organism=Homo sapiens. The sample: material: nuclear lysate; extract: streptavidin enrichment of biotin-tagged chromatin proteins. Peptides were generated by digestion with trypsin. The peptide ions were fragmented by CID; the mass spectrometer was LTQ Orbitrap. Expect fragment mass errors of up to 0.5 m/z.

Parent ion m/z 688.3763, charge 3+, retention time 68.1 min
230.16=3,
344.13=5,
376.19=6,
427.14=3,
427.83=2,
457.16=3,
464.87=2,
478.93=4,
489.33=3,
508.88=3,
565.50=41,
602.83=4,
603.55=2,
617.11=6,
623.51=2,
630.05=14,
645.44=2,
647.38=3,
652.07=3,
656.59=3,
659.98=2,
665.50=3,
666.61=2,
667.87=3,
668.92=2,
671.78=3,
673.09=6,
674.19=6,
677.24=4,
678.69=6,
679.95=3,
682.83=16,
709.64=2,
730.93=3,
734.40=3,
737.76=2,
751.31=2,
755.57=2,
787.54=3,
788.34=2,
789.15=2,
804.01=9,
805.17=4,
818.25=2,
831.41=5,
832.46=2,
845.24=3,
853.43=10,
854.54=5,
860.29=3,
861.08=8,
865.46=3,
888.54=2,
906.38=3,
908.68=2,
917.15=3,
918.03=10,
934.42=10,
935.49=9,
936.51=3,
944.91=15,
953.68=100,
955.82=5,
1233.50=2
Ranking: none found
Neutral mass: 2062.107 Da